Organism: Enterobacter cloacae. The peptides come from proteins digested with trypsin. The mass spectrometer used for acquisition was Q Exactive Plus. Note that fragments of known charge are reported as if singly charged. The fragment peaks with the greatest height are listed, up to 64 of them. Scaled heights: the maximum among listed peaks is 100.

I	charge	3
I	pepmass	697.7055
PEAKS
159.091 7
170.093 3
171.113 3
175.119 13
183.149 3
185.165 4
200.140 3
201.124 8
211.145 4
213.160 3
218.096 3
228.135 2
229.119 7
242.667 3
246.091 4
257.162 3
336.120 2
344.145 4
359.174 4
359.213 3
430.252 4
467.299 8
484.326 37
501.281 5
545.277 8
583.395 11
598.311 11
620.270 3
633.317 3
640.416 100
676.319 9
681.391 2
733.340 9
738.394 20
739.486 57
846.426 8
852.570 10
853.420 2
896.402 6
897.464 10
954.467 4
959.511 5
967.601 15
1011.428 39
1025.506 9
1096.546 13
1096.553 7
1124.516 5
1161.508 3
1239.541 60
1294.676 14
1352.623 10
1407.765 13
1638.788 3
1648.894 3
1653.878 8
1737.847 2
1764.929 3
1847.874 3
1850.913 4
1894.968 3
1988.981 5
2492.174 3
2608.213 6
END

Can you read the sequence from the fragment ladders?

At charge 3+, a precursor m/z of 697.7055 gives a neutral mass of 2090.095 Da.

The y ladder begins at 19.018 (water plus a proton) and is read from the C-terminus:
y1 175.119: +156.101 = R
y ion 484.326: +309.207 = residues left unassigned
y ion 583.395: +99.069 = V
y ion 640.416: +57.021 = G
y ion 739.486: +99.070 = V
y ion 852.570: +113.084 = L/I
y ion 967.601: +115.031 = D
Last y ion to whole peptide (MH+): 1123.50 = residues left unassigned

Take a proton (1.007) as the start and read the b series from the N-terminus:
b ion 359.213: +358.206 = residues left unassigned
b ion 430.252: +71.039 = A
b ion 545.277: +115.025 = D
b ion 676.319: +131.042 = M
b ion 733.340: +57.021 = G
b ion 896.402: +163.062 = Y
b ion 1011.428: +115.026 = D
b ion 1124.516: +113.088 = L/I
b ion 1239.541: +115.025 = D
b ion 1352.623: +113.082 = L/I

So far the sequence reads <358.206>ADMGYDLDLVGV<309.207>R, with masses in place of the unread parts. Each L may be isoleucine.

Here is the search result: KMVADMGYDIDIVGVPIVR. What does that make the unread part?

358.206 = KMV (calculated 358.204)
309.207 = PIV (calculated 309.205)
The peptide's calculated mass is 2090.090 Da.

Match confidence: very high
Identified fragments: 175.119 y1 +R, 484.326 y4 +PIV, 242.667 y4 2+, 583.395 y5 +V, 640.416 y6 +G, 739.486 y7 +V, 852.570 y8 +I, 967.601 y9 +D, 359.213 b3 +KMV, 430.252 b4 +A, 545.277 b5 +D, 676.319 b6 +M, 733.340 b7 +G, 896.402 b8 +Y, 1011.428 b9 +D, 1124.516 b10 +I, 1239.541 b11 +D, 620.270 b11 2+, 1352.623 b12 +I, 257.162 y2-NH3, 467.299 y4-NH3, 171.113 internal VA, 183.149 internal PI-CO, 185.165 internal IV-CO, 201.124 internal DI-CO, 211.145 internal PI, 213.160 internal IV, 229.119 internal DI, 336.120 internal GYD, 344.145 internal DID